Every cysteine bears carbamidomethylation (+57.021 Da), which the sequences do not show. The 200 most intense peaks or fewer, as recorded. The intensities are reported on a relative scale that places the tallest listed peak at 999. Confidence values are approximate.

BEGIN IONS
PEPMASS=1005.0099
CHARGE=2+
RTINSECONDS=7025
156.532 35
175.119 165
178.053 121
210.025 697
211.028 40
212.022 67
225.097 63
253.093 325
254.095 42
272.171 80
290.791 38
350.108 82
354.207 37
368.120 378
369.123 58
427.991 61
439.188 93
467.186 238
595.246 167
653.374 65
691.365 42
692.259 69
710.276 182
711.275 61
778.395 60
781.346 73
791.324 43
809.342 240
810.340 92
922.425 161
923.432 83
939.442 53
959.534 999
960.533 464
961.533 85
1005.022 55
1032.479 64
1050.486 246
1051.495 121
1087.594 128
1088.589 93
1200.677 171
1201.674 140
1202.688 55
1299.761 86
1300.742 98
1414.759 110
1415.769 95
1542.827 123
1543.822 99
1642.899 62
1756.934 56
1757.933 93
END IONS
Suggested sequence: DHDVQDVLQPPNLVTYR
P(correct): 0.99
Modifications: none
Elemental formula: C88H137N25O29
Precursor error: +1.9 ppm
Backbone bonds with an ion: 9 of 16
Protein's organism: Leishmania tarentolae
Observed mass: 2008.005 Da
Residues whose order the peaks leave open: D1-H2, P10-Y16
What each peak is:
- 959.53: y8
- 960.53: y8 isotope
- 368.12: b3
- 253.09: b2
- 1050.49: b9
- 809.34: b7
- 467.19: b4
- 710.28: b6
- 1200.68: y10
- 595.25: b5
- 175.12: y1
- 922.43: b8
- 1201.67: y10 isotope
- 1087.59: y9
- 1542.83: y13
- 1051.50: b9 isotope
- 1414.76: y12
- 1543.82: y13 isotope
- 1415.77: y12 isotope
- 1088.59: y9 isotope
- 1757.93: y15 isotope
- 810.34: b7 isotope
- 1299.76: y11
- 961.53: y8 2nd isotope
- 923.43: b8 isotope
- 350.11: b3-H2O
- 781.35: a7
- 692.26: b6-H2O
- 1032.48: b9-H2O
- 225.10: a2
- 711.28: b6 isotope
- 369.12: b3 isotope
- 1756.93: y15
- 791.32: b7-H2O
- 254.10: b2 isotope

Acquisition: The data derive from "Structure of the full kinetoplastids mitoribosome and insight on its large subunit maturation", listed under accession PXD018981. Organisms in this study: Leishmania tarentolae and Trypanosoma cruzi cruzi. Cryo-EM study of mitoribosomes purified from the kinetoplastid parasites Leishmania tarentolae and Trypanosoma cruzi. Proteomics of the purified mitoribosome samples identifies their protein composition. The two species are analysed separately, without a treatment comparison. Proteolytic enzyme: trypsin. Instrument: Q Exactive, HCD.